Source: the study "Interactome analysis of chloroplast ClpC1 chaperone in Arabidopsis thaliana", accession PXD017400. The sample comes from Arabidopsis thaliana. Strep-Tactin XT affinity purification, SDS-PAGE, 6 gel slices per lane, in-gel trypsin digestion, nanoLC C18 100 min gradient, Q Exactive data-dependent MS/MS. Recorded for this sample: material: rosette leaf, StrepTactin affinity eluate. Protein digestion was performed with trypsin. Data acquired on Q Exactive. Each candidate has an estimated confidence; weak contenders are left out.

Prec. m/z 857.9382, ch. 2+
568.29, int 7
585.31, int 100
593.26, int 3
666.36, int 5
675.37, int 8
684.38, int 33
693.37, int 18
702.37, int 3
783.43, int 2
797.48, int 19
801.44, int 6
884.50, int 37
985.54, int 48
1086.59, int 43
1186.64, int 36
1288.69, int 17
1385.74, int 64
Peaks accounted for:
y5: 585.31
y13: 1385.74
y9: 985.54
y10: 1086.59
y8: 884.50
y6: 684.38
y13++: 693.37
y12: 1288.69
y5-NH3: 568.29
Matches: {"EAEPTTTTSLVPANQR": "99%"}
Intensity explained: 82%; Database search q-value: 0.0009; Taxon: Arabidopsis thaliana; Measured neutral mass: 1713.862 Da; Termini: one end was not made by the enzyme; Residues whose order the peaks leave open: E1-E3, S9-L10, P12-R16